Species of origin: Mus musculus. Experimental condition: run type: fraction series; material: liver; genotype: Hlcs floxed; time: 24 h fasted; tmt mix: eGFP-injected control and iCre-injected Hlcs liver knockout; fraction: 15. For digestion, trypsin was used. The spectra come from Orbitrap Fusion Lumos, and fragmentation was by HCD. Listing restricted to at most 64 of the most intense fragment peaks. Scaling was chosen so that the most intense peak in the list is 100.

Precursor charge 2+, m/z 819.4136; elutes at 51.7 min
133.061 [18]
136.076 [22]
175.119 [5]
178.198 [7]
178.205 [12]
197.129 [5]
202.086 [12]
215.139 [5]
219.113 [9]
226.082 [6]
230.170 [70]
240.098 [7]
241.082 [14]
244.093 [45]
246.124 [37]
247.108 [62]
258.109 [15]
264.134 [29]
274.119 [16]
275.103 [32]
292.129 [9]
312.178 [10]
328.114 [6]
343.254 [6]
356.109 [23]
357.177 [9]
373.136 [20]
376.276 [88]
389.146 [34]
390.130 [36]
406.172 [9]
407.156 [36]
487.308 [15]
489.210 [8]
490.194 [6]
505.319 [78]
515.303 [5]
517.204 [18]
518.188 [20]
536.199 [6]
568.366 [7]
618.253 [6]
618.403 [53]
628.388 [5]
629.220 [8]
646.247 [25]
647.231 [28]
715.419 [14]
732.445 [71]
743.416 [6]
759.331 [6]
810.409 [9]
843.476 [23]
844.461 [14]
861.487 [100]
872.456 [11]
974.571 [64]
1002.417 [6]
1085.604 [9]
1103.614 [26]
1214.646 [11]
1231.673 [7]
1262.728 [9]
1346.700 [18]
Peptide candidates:
1) QYDQEIENLEK[TMT6plex]	99%
Modifications: a TMT 6/10/11-plex tag on K11
Formula: C68[13C]4H113N16[15N]O26
Precursor error: -1.3 ppm
Explained intensity: 77%
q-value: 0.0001
Protein match: STE20-like serine/threonine-protein kinase (Slk, O54988)
Taxon: Mus musculus
Fragment matches:
133.061 [18] n/a
136.076 [22] immonium Y
175.119 [5] n/a
178.198 [7] n/a
178.205 [12] n/a
197.129 [5] n/a
202.086 [12] n/a
215.139 [5] n/a
219.113 [9] n/a
226.082 [6] n/a
230.170 [70] tag ion
240.098 [7] internal QE-18
241.082 [14] n/a
244.093 [45] internal DQ
246.124 [37] n/a
247.108 [62] n/a
258.109 [15] internal QE
264.134 [29] a2
274.119 [16] b2-18
275.103 [32] b2-17
292.129 [9] b2
312.178 [10] n/a
328.114 [6] n/a
343.254 [6] n/a
356.109 [23] n/a
357.177 [9] internal IEN
373.136 [20] internal DQE
376.276 [88] y1
389.146 [34] b3-18
390.130 [36] b3-17
406.172 [9] n/a
407.156 [36] b3
487.308 [15] y2-18
489.210 [8] n/a
490.194 [6] n/a
505.319 [78] y2
515.303 [5] n/a
517.204 [18] b4-18
518.188 [20] b4-17
536.199 [6] internal YDQE
568.366 [7] n/a
618.253 [6] n/a
618.403 [53] y3
628.388 [5] n/a
629.220 [8] n/a
646.247 [25] b5-18
647.231 [28] b5-17
715.419 [14] y4-17
732.445 [71] y4
743.416 [6] n/a
759.331 [6] b6-18
810.409 [9] precursor-18^2
843.476 [23] y5-18
844.461 [14] y5-17
861.487 [100] y5
872.456 [11] n/a
974.571 [64] y6
1002.417 [6] b8-18
1085.604 [9] y7-18
1103.614 [26] y7
1214.646 [11] y8-17
1231.673 [7] y8
1262.728 [9] n/a
1346.700 [18] y9